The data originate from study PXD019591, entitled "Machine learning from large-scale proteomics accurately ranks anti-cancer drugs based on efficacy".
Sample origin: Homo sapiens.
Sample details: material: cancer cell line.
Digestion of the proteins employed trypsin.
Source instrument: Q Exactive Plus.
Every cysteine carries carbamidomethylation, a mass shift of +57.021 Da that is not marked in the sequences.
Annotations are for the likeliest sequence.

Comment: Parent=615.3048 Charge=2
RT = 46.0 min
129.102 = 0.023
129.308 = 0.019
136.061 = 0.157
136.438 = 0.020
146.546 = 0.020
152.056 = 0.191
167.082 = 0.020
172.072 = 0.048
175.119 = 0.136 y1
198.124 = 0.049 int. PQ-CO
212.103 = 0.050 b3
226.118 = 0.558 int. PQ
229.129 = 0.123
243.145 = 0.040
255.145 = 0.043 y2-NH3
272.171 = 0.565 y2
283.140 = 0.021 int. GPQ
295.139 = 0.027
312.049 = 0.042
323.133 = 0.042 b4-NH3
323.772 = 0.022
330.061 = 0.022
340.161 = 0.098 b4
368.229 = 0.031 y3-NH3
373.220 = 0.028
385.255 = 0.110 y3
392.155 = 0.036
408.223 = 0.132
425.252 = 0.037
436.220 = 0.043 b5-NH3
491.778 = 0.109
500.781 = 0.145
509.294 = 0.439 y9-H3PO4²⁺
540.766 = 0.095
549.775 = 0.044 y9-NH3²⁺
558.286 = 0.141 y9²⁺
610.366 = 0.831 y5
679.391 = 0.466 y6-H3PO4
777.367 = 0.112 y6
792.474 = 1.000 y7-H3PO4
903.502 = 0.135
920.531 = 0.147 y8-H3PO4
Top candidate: GGPQLS(ph)PQLPR
Reliability: 99%
Modified residues: phosphorylation on S6
Monoisotopic mass: 1228.5965 Da
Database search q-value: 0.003
Protein: Nck-associated protein 5-like (NCKAP5L, Q9HCH0)
Protein positions: 472-482